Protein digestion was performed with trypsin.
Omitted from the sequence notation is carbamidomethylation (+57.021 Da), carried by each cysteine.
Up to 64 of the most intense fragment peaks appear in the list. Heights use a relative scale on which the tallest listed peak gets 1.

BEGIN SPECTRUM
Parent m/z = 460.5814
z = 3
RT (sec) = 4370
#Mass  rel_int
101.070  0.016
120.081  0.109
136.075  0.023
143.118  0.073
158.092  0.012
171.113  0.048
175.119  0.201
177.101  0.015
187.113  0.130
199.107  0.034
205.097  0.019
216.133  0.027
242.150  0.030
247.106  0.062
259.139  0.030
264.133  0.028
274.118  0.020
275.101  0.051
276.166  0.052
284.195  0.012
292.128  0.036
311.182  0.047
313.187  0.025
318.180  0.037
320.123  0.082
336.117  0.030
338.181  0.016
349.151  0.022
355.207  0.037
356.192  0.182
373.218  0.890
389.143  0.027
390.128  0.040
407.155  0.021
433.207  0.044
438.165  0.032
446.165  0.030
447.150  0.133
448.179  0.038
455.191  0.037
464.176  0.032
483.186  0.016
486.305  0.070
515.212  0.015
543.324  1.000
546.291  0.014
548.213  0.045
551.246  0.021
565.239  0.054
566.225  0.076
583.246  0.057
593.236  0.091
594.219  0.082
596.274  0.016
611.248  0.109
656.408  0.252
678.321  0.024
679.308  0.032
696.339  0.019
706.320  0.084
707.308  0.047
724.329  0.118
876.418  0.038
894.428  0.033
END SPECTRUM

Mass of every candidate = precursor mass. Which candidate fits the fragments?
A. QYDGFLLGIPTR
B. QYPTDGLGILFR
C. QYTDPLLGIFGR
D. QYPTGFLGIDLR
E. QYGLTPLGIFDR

Answer: A
Matching b and y ions: 13 for A, 2 for B, 2 for C, 2 for D and 3 for E.

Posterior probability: 99%
Fragment assignments:
a1 101.07
Imm-F 120.08
Imm-Y 136.08
internal LG-CO 143.12
y1-NH3 158.09
internal LG 171.11
y1 175.12
internal GF-CO 177.10
y3++ 187.11
internal PT 199.11
internal GF 205.10
y2-NH3 259.14
a2 264.13
b2-H2O 274.12
b2-NH3 275.10
y2 276.17
internal LLG 284.20
b2 292.13
internal GFL 318.18
internal DGF 320.12
internal YDG 336.12
y3-H2O 355.21
y3-NH3 356.19
y3 373.22
b3-H2O 389.14
b3-NH3 390.13
b3 407.16
internal DGFL 433.21
b4-H2O 446.17
b4-NH3 447.15
b4 464.18
internal YDGF 483.19
y4 486.31
y5 543.32
a5 583.25
b5-H2O 593.24
b5-NH3 594.22
b5 611.25
y6 656.41
a6 696.34
b6-H2O 706.32
b6-NH3 707.31
b6 724.33
b8-H2O 876.42
b8 894.43